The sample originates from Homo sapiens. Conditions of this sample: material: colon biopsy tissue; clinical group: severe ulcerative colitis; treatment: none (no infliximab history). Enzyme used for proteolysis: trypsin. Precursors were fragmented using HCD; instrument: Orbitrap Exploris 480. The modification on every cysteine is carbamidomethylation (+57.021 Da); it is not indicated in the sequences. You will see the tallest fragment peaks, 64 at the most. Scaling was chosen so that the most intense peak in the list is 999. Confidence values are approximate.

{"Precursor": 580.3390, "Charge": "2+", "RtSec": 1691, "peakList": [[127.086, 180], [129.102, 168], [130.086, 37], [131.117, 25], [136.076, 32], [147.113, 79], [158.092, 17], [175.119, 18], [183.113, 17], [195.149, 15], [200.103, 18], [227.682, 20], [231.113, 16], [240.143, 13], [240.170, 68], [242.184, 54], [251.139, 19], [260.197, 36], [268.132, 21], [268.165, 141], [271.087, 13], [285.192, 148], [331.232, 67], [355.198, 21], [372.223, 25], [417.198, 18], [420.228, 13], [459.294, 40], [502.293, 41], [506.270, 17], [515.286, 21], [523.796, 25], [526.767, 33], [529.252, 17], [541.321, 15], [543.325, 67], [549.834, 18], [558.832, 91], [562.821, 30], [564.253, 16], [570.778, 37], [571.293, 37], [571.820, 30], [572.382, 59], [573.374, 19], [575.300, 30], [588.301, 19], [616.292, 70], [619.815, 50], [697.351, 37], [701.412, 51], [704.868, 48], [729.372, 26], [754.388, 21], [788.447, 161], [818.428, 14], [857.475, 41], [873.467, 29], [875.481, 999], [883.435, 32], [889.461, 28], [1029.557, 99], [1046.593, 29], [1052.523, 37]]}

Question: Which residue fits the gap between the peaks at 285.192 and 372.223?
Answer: Gap 87.031: serine (S), residue mass 87.032.

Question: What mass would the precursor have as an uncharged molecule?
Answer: Multiplying (m/z − 1.00728) by 2 gives a neutral mass of 1158.663 Da.

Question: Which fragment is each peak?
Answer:
  129.10 y1-H2O
  130.09 y1-NH3
  147.11 y1
  200.10 internal QA
  242.18 y2-H2O
  260.20 y2
  268.17 b2-NH3
  285.19 b2
  331.23 y3
  355.20 b3-NH3
  372.22 b3
  417.20 internal SSEL
  459.29 y4
  515.29 y9-NH3^2+
  523.80 y9^2+
  571.82 p-NH3^2+
  572.38 y5
  588.30 b5
  701.41 y6
  788.45 y7
  857.48 y8-H2O
  875.48 y8
  883.44 b8-NH3
  1029.56 y9-NH3
  1046.59 y9

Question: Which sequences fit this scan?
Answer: LK[Carbamyl]SSELQAIK
Confidence: 90%

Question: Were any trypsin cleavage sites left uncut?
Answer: Zero.